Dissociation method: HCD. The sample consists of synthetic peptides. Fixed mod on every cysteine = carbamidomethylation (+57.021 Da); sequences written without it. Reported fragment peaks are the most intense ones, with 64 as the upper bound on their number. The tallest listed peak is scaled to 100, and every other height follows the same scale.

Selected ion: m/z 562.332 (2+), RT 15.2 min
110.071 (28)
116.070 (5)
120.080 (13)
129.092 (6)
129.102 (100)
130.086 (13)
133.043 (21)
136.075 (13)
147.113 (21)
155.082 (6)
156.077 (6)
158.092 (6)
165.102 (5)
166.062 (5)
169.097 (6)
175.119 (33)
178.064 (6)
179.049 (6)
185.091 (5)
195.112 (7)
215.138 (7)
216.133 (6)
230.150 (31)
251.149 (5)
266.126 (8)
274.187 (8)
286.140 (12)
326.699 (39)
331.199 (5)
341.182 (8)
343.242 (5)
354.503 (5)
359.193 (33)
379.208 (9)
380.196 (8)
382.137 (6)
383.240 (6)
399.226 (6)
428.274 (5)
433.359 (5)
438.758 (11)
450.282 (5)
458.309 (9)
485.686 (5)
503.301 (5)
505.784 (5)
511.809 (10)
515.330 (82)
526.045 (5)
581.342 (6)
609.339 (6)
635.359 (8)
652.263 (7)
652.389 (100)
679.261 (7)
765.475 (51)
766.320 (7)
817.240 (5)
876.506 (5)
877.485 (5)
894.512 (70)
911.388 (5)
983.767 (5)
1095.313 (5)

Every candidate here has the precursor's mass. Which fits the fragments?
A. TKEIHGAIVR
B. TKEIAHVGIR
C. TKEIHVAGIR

Candidate A, TKEIHGAIVR. Matched b and y ions: 13 for A, 10 for B and 11 for C.

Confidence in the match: very high
Interpreted peaks:
immonium H 110.071
y1-NH3 158.092
y1 175.119
b2 230.150
internal IH 251.149
internal HGA 266.126
y2 274.187
y6 2+ 326.699
a3 331.199
b3-H2O 341.182
b3 359.193
internal IHGA 379.208
internal EIH 380.196
y7 2+ 383.240
y8-H2O 2+ 438.758
y4 458.309
y9-NH3 2+ 503.301
y9 2+ 511.809
y5 515.330
a5 581.342
b5 609.339
y6-NH3 635.359
y6 652.389
y7 765.475
y8-H2O 876.506
y8-NH3 877.485
y8 894.512